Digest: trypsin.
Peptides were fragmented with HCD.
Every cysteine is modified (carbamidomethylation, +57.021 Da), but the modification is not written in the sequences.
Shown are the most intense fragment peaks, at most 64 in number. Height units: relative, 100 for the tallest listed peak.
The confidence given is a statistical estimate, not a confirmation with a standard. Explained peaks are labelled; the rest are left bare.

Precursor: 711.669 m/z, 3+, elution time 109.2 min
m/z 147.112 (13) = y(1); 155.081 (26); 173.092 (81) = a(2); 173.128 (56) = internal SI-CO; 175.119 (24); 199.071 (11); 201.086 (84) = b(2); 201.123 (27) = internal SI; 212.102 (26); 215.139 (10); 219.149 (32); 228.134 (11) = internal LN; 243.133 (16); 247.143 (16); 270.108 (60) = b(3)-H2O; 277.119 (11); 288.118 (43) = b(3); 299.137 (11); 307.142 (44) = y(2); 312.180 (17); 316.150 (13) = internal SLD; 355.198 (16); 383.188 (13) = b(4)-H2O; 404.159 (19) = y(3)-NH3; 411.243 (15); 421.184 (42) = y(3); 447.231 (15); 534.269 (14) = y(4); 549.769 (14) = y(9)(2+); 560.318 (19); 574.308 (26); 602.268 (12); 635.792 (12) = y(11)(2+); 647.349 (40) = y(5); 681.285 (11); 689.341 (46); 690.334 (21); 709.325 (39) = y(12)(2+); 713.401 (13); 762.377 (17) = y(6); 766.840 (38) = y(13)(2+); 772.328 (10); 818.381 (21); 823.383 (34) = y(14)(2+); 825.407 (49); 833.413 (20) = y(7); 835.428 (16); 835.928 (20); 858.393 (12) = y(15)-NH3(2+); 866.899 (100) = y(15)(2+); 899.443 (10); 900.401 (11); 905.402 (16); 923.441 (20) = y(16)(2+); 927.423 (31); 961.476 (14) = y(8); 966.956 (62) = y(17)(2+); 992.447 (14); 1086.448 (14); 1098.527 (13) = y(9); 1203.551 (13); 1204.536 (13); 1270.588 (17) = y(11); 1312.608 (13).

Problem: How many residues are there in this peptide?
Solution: Residues: 19.

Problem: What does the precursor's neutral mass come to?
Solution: 2131.985 Da, which is the difference m/z − 1.00728 multiplied by 3.

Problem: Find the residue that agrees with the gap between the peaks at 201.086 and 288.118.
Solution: The separation is 87.032, consistent with serine (S) at residue mass 87.032.

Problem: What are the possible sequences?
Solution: {"AESISLDFGDHQADLLNCK": 0.99}

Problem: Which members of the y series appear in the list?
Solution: y1, y2, y3, y4, y5, y6, y7, y8, y9, y11, y12, y13, y14, y15, y16 and y17.